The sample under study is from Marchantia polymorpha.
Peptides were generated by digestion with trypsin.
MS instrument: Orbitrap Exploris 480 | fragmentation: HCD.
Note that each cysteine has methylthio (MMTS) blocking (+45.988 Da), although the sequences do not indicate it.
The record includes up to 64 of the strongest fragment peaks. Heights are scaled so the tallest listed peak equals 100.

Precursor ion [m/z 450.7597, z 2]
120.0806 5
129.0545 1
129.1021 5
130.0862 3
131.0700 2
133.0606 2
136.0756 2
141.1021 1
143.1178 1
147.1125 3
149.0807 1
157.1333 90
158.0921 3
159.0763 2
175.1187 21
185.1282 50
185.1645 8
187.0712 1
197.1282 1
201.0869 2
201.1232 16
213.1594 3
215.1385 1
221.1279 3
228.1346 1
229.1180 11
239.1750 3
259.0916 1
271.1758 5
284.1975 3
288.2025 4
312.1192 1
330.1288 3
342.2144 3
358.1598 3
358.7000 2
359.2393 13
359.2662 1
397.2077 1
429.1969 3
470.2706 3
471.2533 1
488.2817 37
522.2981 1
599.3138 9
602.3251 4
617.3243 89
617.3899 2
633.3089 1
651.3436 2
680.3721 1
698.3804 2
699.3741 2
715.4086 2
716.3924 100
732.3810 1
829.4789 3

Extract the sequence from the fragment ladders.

A neutral mass of 899.505 Da follows from the precursor at m/z 450.7597 with charge 2+.

We read the y series from the C-terminus, starting from water plus a proton (19.018):
y1 175.1187: +156.1009 = R
y2 288.2025: +113.0838 = L/I
y3 359.2393: +71.0368 = A
y4 488.2817: +129.0424 = E
y5 617.3243: +129.0426 = E
y6 716.3924: +99.0681 = V
y7 829.4789: +113.0865 = L/I
Beyond the last y ion, up to the whole peptide (MH+): 71.03 = A

Here is the b series, read from the N-terminus and starting from a proton (1.007):
b2 185.1282: +184.1209 = tentatively A + L/I, order unknown
b3 284.1975: +99.0693 = V

The peptide comes out as ALVEEALR, calculated mass 899.508 Da. The steps do not tell L from I, so the letters chosen there are not shown by the ladders.

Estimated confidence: 0.99
Matched peaks: 157.1333 [a(2)] | 158.0921 [y(1)-NH3] | 175.1187 [y(1)] | 185.1282 [b(2)] | 185.1645 [int LV-CO] | 201.0869 [int EA] | 201.1232 [int VE-CO] | 213.1594 [int LV] | 229.1180 [int VE] | 259.0916 [int EE] | 271.1758 [y(2)-NH3] | 284.1975 [b(3)] | 288.2025 [y(2)] | 312.1192 [int EEA-H2O] | 330.1288 [int EEA] | 342.2144 [y(3)-NH3] | 358.1598 [int VEE] | 358.7000 [y(6)++] | 359.2393 [y(3)] | 429.1969 [int VEEA] | 470.2706 [y(4)-H2O] | 471.2533 [y(4)-NH3] | 488.2817 [y(4)] | 599.3138 [y(5)-H2O] | 617.3243 [y(5)] | 698.3804 [y(6)-H2O] | 716.3924 [y(6)] | 829.4789 [y(7)]